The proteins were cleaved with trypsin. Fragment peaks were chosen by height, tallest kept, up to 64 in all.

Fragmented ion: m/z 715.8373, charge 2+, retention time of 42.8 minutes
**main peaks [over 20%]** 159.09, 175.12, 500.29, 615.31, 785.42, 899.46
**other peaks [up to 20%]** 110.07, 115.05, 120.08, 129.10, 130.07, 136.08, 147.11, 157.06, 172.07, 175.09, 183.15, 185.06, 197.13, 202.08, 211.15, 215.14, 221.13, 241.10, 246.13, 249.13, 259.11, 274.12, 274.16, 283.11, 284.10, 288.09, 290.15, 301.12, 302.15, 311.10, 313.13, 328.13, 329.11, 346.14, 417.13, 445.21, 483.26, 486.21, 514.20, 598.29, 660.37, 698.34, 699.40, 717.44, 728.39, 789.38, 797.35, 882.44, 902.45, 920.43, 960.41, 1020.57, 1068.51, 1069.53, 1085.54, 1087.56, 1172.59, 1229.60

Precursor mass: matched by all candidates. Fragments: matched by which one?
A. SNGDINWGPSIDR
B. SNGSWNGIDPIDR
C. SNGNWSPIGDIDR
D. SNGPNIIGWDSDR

Choice B, SNGSWNGIDPIDR. Count the b and y ions that match: 6 for A, 12 for B, 7 for C and 6 for D.

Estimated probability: 99%
Matched peaks:
mz,ion
175.12,y1+
290.15,y2+
500.29,y4+
615.31,y5+
728.39,y6+
785.42,y7+
899.46,y8+
1085.54,y9+
1229.60,y11+
202.08,b2+
259.11,b3+
346.14,b4+
483.26,y4-NH3+
598.29,y5-NH3+
882.44,y8-NH3+
1068.51,y9-NH3+
185.06,b2-NH3+
241.10,b3-H2O+
328.13,b4-H2O+
329.11,b4-NH3+
172.07,int NG
183.15,int PI-CO
211.15,int PI
246.13,int SW-CO
274.12,int SW
159.09,imm W